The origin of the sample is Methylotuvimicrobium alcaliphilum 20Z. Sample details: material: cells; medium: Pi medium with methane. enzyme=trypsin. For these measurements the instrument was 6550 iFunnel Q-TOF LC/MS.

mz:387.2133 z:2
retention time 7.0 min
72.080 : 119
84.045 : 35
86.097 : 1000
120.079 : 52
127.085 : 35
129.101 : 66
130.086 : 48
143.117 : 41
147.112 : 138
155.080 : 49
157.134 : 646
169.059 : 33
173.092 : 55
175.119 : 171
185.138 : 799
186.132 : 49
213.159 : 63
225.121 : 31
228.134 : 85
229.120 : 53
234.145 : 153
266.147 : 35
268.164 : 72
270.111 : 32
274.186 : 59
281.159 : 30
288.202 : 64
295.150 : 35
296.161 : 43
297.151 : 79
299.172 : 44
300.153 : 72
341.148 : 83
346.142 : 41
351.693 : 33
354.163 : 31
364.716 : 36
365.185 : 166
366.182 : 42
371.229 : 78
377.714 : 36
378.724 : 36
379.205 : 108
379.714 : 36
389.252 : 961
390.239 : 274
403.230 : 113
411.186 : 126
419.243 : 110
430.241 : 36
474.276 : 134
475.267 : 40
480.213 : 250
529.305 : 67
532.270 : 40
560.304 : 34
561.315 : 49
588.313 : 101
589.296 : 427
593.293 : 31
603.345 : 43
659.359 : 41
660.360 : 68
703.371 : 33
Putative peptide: ALDAVER [0.90]
Modified residues: none
Chemical formula: C32H56N10O12
Theoretical neutral mass: 772.4079 Da
Matched intensity: 33%
Backbone bonds with an ion: 5 of 6
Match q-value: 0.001
Protein match: Transketolase domain protein (tkt2, G4T2S3)
Measured neutral mass: 772.412 Da
Residues whose order the peaks leave open: V5-E6
Matched peaks: 175.119: y(1) +R; 403.230: y(3) +VE; 589.296: y(5) +DA; 295.150: y(5)^2+; 351.693: y(6)^2+ +L; 300.153: b(3) +ALD; 157.134: a(2); 72.080: immonium V; 84.045: immonium E-H2O; 86.097: immonium L/I